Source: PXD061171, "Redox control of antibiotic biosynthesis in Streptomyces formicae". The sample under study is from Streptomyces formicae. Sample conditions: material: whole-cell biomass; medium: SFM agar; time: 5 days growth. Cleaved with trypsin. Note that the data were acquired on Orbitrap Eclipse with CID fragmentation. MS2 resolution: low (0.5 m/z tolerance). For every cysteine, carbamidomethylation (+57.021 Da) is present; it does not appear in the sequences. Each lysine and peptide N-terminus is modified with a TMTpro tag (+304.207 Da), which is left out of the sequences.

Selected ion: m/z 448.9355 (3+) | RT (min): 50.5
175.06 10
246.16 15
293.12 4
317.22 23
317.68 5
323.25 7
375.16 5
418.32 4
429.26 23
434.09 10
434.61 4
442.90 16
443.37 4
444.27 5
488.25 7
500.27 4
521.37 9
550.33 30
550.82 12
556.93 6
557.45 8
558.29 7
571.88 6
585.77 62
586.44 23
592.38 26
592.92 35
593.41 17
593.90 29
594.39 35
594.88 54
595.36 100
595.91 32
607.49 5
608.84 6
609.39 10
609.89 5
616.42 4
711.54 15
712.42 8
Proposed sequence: LARPDIEAR
Match confidence: very high, 98%
Molecular formula: C52[13C]7H102N16[15N]2O17; Precursor error: +0.1 ppm; Intensity explained: 23%; Cleavages seen: 6 of 8; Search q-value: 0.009; Protein: Transcriptional regulator, TetR family (KY5_4078c, A0A291QC63); Protein positions: 206-214; Precursor neutral mass: 1343.785 Da; Order not shown by the fragments: A2-R3, P4-D5
Explained peaks: 175.06 -> y1; 246.16 -> y2; 323.25 -> b3^2+; 375.16 -> y3; 418.32 -> b1; 442.90 -> precursor-H2O^3+; 488.25 -> y4; 550.33 -> b7^2+; 585.77 -> b8^2+